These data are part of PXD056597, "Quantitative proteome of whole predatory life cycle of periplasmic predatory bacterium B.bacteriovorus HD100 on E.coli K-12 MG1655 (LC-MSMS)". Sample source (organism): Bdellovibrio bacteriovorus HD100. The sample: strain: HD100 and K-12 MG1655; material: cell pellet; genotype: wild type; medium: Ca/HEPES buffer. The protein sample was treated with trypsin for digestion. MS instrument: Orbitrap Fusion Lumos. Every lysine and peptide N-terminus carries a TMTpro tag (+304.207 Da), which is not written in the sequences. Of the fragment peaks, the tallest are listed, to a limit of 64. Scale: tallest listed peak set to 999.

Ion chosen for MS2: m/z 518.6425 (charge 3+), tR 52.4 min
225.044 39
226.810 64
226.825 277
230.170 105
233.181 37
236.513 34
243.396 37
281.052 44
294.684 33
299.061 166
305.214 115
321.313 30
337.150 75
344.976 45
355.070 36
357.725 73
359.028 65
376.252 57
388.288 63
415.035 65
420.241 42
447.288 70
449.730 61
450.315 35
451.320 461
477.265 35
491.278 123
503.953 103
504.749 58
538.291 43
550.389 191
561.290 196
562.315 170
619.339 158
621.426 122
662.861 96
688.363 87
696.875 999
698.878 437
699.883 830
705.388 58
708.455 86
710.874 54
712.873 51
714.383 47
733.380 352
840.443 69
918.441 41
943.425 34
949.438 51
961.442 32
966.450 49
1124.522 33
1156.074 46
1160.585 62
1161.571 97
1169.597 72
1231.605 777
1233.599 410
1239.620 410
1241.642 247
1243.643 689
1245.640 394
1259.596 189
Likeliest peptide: DAAGNLSAVK [0.99]
Formula: C55[13C]14H118N14[15N]4O21
Calculated mass: 1552.9070 Da
Bond coverage: 9 of 9
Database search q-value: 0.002
From protein: CUB domain-containing protein (Bd1247, Q6MNK4)
Precursor neutral mass: 1552.906 Da
Assignments: tag ion = 305.214, b1 = 420.241, y1 = 451.320, b2 = 491.278, y2 = 550.389, b3 = 562.315, b4 = 619.339, y3 = 621.426, a5 = 705.388, y4 = 708.455, b5 = 733.380